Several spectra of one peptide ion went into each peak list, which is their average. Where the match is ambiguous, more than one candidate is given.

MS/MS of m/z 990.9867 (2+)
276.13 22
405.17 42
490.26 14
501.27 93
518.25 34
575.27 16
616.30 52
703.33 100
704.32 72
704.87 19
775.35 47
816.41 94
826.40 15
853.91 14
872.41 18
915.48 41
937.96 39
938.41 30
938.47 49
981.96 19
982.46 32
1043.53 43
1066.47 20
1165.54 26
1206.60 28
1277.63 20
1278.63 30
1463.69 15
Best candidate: FQELGEAYQVLSDPTQR
Confidence: very high
Calculated mass: 1979.9589 Da | Bonds covered: 12 of 16 | Stretches of unproven order: F1-Q2, P14-R17
Annotated peaks: 501.27 -> y(4) | 616.30 -> y(5) | 703.33 -> y(6) | 816.41 -> y(7) | 915.48 -> y(8) | 1043.53 -> y(9) | 1206.60 -> y(10) | 1277.63 -> y(11) | 1463.69 -> y(13) | 276.13 -> b(2) | 405.17 -> b(3) | 518.25 -> b(4) | 575.27 -> b(5) | 704.32 -> b(6) | 775.35 -> b(7) | 938.41 -> b(8) | 1066.47 -> b(9) | 1165.54 -> b(10) | 1278.63 -> b(11) | 490.26 -> a(4) | 981.96 -> precursor-H2O++ | 982.46 -> precursor-NH3++

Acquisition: The sample was taken from Zea mays. Tandem mass spectra were obtained by CID.